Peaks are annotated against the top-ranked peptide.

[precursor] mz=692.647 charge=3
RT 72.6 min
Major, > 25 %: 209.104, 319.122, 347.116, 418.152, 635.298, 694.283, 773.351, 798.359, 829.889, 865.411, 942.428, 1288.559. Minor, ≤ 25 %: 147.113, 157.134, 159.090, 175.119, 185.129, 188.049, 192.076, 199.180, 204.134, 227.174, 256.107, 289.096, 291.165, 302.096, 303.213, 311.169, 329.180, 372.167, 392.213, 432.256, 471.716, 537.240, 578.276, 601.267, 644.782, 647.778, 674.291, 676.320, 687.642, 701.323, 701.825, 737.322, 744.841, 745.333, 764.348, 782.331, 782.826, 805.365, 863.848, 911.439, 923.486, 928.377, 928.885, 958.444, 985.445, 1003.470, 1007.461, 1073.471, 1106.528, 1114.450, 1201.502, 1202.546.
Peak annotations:
157.134 internal AI-CO
159.090 immonium W
175.119 y(1)
185.129 internal AI
303.213 y(2)
319.122 a(2)
329.180 internal AIGS
347.116 b(2)
418.152 b(3)
432.256 y(3)
471.716 y(7)++
537.240 y(8)++
601.267 y(10)++
644.782 y(11)++
676.320 y(5)
701.323 y(12)++
744.841 y(13)++
764.348 y(14)-H2O++
773.351 y(14)++
805.365 y(6)
829.889 y(15)++
865.411 y(16)++
942.428 y(7)
958.444 y(17)++
985.445 b(10)-H2O
1003.470 b(10)
1073.471 y(8)
1288.559 y(11)
Candidate sequences:
1. C[Carbamidomethyl]WAIGSISGAMHEEDEKR (confidence 0.99)
Modifications: carbamidomethylation on C1 | Chemical formula: C86H134N26O30S2 | Matched intensity: 63% | Protein's organism: Homo sapiens | Stretches of unproven order: G9-A10, E14-D15
Likely co-fragmented peptide: AHYGSSAYGLVHC[Carbamidomethyl]C[Carbamidomethyl]YEIYGGETSGK, charge 4, m/z 692.30; its peaks: y(1) 147.113, y(2) 204.134, b(2) 209.104, y(3) 291.165, b(3) 372.167, y(4) 392.213, y(6) 578.276, y(7) 635.298, b(7) 674.291, y(8) 798.359, b(10) 1007.461, b(11) 1106.528

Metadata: Species sampled: Homo sapiens. Which fragmentation method? HCD.